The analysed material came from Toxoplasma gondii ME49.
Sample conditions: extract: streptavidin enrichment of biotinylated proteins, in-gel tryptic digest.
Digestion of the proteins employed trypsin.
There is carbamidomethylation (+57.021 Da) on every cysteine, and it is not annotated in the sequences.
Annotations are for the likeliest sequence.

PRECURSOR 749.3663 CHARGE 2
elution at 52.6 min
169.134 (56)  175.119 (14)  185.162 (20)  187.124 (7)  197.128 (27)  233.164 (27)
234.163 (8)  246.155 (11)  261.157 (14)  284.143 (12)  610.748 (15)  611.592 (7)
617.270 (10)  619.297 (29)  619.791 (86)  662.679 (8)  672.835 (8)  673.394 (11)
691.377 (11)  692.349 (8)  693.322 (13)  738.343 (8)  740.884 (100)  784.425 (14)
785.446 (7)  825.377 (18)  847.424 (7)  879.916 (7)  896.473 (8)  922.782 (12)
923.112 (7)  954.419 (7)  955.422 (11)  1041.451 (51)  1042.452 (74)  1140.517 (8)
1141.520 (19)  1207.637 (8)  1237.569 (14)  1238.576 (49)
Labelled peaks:
* 175.119 = y1
* 233.164 = a2
* 246.155 = y2
* 261.157 = b2
* 619.297 = y11++
* 738.343 = y6
* 825.377 = y7
* 847.424 = b8
* 954.419 = y8
* 1041.451 = y9
* 1140.517 = y10
* 1237.569 = y11
Possible sequences: {"LFPVSESSFEEAR": "99%"}
Calculated monoisotopic mass: 1496.7147 Da
Precursor error: +2.2 ppm
Intensity explained: 25%
From protein: AP2 domain transcription factor AP2XII-1 (AP2XII1, S8EQW3)
Taxon: Toxoplasma gondii
Precursor neutral mass: 1496.718 Da